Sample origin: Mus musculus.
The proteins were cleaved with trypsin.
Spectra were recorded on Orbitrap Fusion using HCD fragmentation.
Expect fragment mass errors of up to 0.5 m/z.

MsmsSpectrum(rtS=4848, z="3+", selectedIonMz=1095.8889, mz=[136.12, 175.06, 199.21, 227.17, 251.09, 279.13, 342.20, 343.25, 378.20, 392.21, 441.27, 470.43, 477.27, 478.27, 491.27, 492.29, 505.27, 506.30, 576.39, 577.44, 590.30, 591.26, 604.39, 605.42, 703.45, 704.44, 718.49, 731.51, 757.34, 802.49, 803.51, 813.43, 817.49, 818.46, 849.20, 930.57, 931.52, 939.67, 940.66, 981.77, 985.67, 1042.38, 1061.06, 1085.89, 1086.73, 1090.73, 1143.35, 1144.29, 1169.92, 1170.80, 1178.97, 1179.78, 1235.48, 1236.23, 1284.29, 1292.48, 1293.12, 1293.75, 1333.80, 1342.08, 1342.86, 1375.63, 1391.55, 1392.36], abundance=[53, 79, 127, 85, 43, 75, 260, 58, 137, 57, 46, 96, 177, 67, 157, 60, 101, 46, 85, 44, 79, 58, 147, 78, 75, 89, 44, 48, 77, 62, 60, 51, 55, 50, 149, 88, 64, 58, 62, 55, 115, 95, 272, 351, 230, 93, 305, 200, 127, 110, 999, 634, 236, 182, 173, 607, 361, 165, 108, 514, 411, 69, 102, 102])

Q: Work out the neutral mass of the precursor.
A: The value is 3284.645 Da, the product of (m/z − 1.00728) and 3.

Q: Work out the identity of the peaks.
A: 175.06 y1 +R, 731.51 y6, 802.49 y7 +A, 1375.63 y12, 813.43 y14 2+ +LH, 849.20 y15 2+ +A, 1042.38 y19 2+, 1085.89 y20 2+ +S, 1143.35 y21 2+ +D, 1178.97 y22 2+ +A, 1235.48 y23 2+ +I, 1292.48 y24 2+ +N, 1342.08 y25 2+ +V, 1391.55 y26 2+ +V, 227.17 b2 +LL, 342.20 b3 +D, 505.27 b4 +Y, 604.39 b5 +V, 703.45 b6 +V, 817.49 b7 +N, 930.57 b8 +I, 199.21 a2, 477.27 a4, 576.39 a5, 470.43 y4 or y8 2+, 136.12 imm Y, 506.30 b4 iso1, 605.42 b5 iso1, 931.52 b8 iso1

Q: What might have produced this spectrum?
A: LLDYVVNIADSNGNTALHYSVSHANFPVVR
Confidence in the match: 99%
Close rivals: -

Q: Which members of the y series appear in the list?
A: y1, y6, y7, y12, y14, y15, y19, y20, y21, y22, y23, y24, y25 and y26.

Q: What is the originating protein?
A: KN motif and ankyrin repeat domain-containing protein 2 (Kank2, Q8BX02), residues 647 to 676.

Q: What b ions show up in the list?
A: b2, b3, b4, b5, b6, b7 and b8.

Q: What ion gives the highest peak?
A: m/z 1178.97: y22 2+, the last 22 residues (ADSNGNTALHYSVSHANFPVVR), charge 2+.